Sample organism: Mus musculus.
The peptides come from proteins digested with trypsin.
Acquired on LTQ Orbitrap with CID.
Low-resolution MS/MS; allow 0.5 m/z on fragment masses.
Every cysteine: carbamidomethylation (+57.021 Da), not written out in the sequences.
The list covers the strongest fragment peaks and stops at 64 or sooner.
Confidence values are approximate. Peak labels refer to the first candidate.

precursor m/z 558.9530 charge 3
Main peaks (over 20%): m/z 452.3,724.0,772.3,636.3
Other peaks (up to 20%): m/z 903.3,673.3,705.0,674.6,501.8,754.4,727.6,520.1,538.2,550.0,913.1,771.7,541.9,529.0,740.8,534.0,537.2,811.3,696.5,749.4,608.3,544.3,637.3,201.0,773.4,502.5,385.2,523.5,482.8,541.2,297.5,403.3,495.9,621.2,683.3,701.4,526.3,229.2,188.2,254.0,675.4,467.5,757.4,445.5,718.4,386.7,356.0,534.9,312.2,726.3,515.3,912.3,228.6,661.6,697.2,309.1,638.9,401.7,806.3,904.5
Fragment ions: y5 (636.3), y6 +L (749.4), y7 +G (806.3), y8 +P (903.3), y8++ (452.3), y9++ +V (501.8), y13++ (724.0), b6 (673.3), b7 +V (772.3), b10++ +PGL (520.1), y5-H3PO4 (538.2), b7-H2O (754.4), y5 isotope (637.3), b7 isotope (773.4)
Assignment: DLPSFLVPGLPS[+79.9663]PQK
P(correct): 0.98
Other possibilities: none
Formula: C75H120N17O24P
Precursor error: -3.5 ppm
Matched intensity: 54%
Bonds covered: 6 of 14
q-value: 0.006
Protein match: Capping protein-inhibiting regulator of actin dynamics (Cracd, Q5PR69)
Position in protein: 856-870
Species: Mus musculus
Precursor neutral mass: 1673.837 Da